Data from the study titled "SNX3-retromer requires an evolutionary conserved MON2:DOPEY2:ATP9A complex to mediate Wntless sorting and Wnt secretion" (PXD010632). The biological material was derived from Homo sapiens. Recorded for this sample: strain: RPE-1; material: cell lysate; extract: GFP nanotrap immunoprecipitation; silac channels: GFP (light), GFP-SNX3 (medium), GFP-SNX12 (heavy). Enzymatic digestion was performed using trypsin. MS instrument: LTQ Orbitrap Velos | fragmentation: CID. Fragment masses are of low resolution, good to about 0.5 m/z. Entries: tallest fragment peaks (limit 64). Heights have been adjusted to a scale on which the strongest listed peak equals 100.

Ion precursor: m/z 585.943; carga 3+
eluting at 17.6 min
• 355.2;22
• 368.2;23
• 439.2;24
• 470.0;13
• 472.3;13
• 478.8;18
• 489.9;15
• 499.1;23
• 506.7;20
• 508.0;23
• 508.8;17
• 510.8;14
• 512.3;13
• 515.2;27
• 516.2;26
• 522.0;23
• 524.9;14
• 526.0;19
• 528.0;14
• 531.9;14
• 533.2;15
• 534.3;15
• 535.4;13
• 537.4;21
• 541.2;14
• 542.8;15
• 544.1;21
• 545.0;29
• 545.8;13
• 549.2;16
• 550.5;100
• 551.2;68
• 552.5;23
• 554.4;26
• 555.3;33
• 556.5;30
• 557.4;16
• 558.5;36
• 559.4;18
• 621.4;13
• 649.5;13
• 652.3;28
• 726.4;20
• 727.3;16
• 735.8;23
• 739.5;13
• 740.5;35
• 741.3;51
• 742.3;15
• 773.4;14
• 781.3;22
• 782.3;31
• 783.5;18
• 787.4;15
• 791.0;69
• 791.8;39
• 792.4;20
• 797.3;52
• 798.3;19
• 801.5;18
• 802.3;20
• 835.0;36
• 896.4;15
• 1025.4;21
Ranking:
1. SSTSR[Label:13C(6)15N(4)]PDAYEHTQMK[Label:13C(6)15N(2)]: 99%
Modified residues: a heavy SILAC label on R5 and a heavy SILAC label on K15; Matched intensity: 19%; Backbone bonds with an ion: 7 of 14; Source protein: B-cell receptor-associated protein 29 (BCAP29, Q9UHQ4); Protein's organism: Homo sapiens; Neutral mass: 1754.807 Da; Residues whose order the peaks leave open: T3-Y9, T12-Q13
Peak identities:
  515.2 y4
  621.4 b11^2+
  652.3 y5
  735.8 b13^2+
  741.3 b7 or y12^2+
  781.3 y6
  791.0 y13^2+
  801.5 b14^2+
  835.0 y14^2+